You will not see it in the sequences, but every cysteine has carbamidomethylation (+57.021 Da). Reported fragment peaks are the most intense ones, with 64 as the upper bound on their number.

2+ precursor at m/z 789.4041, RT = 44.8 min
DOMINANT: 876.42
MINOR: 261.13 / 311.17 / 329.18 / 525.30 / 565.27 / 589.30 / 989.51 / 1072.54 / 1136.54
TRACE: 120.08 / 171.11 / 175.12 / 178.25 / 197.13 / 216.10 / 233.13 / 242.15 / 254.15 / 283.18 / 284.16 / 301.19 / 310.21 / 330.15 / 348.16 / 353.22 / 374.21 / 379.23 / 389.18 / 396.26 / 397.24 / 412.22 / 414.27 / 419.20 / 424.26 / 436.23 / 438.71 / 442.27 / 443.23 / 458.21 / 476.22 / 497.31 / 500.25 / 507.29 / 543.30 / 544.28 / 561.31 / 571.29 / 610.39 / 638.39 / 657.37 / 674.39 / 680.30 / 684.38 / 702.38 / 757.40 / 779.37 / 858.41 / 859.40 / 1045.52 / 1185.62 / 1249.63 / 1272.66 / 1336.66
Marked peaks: 175.12 y1; 436.23 y3; 565.27 y4; 680.30 y5; 779.37 y6; 876.42 y7; 438.71 y7^2; 989.51 y8; 1136.54 y9; 1249.63 y10; 1336.66 y11; 171.11 b2; 242.15 b3; 329.18 b4; 442.27 b5; 589.30 b6; 702.38 b7; 858.41 y7-H2O; 859.40 y7-NH3; 1072.54 y9-CH4SO; 1185.62 y10-CH4SO; 1272.66 y11-CH4SO; 311.17 b4-H2O; 424.26 b5-H2O; 525.30 b6-CH4SO; 571.29 b6-H2O; 638.39 b7-CH4SO; 684.38 b7-H2O; 301.19 a4; 414.27 a5; 561.31 a6; 674.39 a7; 757.40 precursor-CH4SO^2; 197.13 PV internal; 216.10 GAS internal; 233.13 LM(+15.99)-CO internal; 261.13 LM(+15.99) internal; 310.21 IPV internal; 330.15 SLM(+15.99)-H2O internal; 348.16 SLM(+15.99) internal; 374.21 LM(+15.99)I internal; 419.20 ASLM(+15.99) internal; 120.08 imm. F
Peptide call: LGASLM(+15.99)IPVDEFNR
Conf.: 99%
Modifications: oxidation on M6
Theoretical neutral mass: 1576.7919 Da
Mass error: +1.1 ppm
Bonds covered: 11 of 13
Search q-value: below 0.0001
Measured neutral mass: 1576.794 Da

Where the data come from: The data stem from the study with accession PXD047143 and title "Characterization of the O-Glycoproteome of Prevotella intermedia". Organism of origin: Prevotella intermedia ATCC 25611 = DSM 20706. Sample conditions: strain: ATCC 25611. Digestion: trypsin. The peptides were measured on Orbitrap Fusion Lumos.